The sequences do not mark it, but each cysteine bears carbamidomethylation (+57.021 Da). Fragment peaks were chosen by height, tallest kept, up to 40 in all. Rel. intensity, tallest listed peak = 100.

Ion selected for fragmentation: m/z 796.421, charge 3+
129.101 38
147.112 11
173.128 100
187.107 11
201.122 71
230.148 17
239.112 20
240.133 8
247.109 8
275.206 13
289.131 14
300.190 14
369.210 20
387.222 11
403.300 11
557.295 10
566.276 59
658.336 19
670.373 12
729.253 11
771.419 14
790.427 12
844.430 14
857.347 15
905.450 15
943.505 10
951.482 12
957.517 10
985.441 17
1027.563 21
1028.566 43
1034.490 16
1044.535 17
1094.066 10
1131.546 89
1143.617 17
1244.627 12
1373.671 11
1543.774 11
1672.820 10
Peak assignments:
  147.11 y1+
  275.21 y2+
  403.30 y3+
  790.43 y6+
  905.45 y7+
  1034.49 y8+
  1131.55 y9+
  566.28 y9++
  1244.63 y10+
  1373.67 y11+
  1543.77 y13+
  1672.82 y14+
  951.48 y16++
  1044.54 y18++
  1094.07 y19++
  201.12 b2+
  300.19 b3+
  387.22 b4+
  1143.62 b11+
  129.10 y1-H2O+
  369.21 b4-H2O+
  173.13 a2+
  187.11 internal VS
  230.15 internal TK
  729.25 internal PEDEEE
Assignment: SLVSVTKEGLELPEDEEEKKK 99%
Cleavages seen: 15 of 20 | Residues whose order the peaks leave open: S1-L2, T6-K7, G9-L10

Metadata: The sample was obtained from Homo sapiens. Cleaved with trypsin. Fragmented by HCD.